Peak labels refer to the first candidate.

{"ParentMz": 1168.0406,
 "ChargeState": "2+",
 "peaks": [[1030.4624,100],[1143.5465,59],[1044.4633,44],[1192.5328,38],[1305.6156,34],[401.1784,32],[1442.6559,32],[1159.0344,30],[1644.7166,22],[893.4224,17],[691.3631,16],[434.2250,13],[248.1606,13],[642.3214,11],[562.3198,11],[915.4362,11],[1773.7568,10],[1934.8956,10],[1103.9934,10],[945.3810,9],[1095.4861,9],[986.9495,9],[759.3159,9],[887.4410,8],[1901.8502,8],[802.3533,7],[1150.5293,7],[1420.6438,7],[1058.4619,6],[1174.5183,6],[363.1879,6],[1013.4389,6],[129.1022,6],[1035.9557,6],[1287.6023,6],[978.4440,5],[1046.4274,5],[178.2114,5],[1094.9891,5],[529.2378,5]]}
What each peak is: 248.1606 y2+ +TK, 363.1879 y3+ +D, 434.2250 y4+ +A, 562.3198 y5+ +K, 691.3631 y6+ +E, 893.4224 y8+ +SD, 1095.4861 y10+ +SD, 1192.5328 y11+ +P, 1305.6156 y12+ +L, 1420.6438 y13+ +D, 1934.8956 y18+, 401.1784 b3+ +RED, 529.2378 b5+ +GA, 642.3214 b6+ +I, 802.3533 b7+ +C[Carbamidomethyl], 915.4362 b8+ +I, 1030.4624 b9+ +D, 1143.5465 b10+ +L, 1442.6559 b13+ +PSD, 1644.7166 b15+ +SD, 1773.7568 b16+ +E, 1901.8502 b17+ +K, 986.9495 b18++ +A, 1044.4633 b19++ +D, 1094.9891 b20++ +T, 129.1022 y1-H2O+, 1174.5183 y11-H2O+, 1287.6023 y12-H2O+, 1013.4389 b9-NH3+, 978.4440 b18-NH3++, 1035.9557 b19-NH3++, 887.4410 a8+, 1159.0344 p-H2O++
Best match: REDGAIC[Carbamidomethyl]IDLPSDSDEKADTK
Chance of being right: 99%
Not ruled out: nothing close
Formula: C94H155N27O40S | Calculated monoisotopic mass: 2334.0645 Da | Mass error: +0.9 ppm | Intensity explained: 92% | Bonds covered: 15 of 20 | Neutral mass: 2334.067 Da

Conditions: The sample originates from Borreliella burgdorferi. Sample conditions: run type: fraction series; strain: B31-5A4; extract: total proteome, high pH reversed-phase fractionation; fraction: fraction 7.